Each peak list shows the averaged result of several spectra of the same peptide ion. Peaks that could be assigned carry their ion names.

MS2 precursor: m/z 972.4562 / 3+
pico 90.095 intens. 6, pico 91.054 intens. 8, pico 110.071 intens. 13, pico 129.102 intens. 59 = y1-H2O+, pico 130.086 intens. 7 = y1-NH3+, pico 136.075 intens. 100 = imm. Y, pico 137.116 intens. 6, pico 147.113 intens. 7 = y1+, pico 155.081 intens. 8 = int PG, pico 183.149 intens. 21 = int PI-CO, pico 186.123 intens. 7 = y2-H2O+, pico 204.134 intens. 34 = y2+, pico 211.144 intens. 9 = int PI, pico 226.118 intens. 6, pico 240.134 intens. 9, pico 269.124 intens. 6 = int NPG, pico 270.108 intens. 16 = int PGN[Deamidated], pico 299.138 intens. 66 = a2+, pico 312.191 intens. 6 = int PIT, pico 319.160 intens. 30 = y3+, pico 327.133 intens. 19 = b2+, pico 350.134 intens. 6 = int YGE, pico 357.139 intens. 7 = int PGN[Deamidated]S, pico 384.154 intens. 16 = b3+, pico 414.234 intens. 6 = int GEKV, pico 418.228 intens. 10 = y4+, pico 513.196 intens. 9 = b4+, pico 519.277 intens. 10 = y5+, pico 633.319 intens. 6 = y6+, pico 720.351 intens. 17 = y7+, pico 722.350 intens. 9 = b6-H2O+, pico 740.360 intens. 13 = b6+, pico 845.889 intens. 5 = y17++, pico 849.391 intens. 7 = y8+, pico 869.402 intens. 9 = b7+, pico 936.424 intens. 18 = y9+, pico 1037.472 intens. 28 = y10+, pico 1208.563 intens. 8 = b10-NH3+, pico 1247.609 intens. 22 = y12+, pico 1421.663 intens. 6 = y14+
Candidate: YYGEKVENKNPGN[Deamidated]SSPITSESNTVDGK (0.80) or YYGEKVENKN[Deamidated]PGNSSPITSESNTVDGK (0.10) or YYGEKVEN[Deamidated]KNPGNSSPITSESNTVDGK (0.05)
Positional isomers that this scan does not fully resolve.
Species: Escherichia coli

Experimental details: The sample derives from Escherichia coli. Ion dissociation was performed by HCD.